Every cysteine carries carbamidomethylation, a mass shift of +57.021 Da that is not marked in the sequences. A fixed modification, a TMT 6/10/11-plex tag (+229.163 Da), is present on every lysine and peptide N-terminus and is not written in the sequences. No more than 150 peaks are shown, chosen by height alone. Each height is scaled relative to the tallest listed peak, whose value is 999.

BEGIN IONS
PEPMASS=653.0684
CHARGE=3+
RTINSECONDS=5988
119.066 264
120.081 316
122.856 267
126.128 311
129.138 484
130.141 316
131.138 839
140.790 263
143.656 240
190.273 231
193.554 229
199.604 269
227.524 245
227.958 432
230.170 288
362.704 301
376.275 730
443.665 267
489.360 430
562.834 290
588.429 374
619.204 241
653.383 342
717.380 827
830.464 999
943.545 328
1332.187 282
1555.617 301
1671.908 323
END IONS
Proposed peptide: LMNEIIQGIQVIK
Estimated confidence: 99%
Other possibilities: none in contention
Formula: C83[13C]8H159N19[15N]2O23S
Monoisotopic mass: 1956.1847 Da
Share of listed intensity explained: 54%
Backbone bonds with an ion: 6 of 12
From protein: LD17001p (rdog, Q961D3)
Position in protein: 271-283
Observed mass: 1956.183 Da
Residues the ladder does not order: L1-E4, Q7-Q10
Assignments:
  376.275 y1
  489.360 y2
  588.429 y3
  717.380 b4
  830.464 b5
  943.545 b6
  230.170 intact tag
  126.128 tag reporter
  129.138 tag reporter
  130.141 tag reporter
  131.138 tag reporter

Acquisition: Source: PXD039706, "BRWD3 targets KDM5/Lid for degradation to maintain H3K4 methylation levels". Sample organism: Drosophila melanogaster. Conditions of this sample: material: embryos; time: 18-24 h after egg laying; extract: anti-HA immunoprecipitation; mixed conditions: BRWD3-HA IP and Oregon-R control IP, 3 replicates each. Proteins were cut into peptides with trypsin. For these measurements the instrument was Orbitrap Fusion and fragmentation was done by HCD.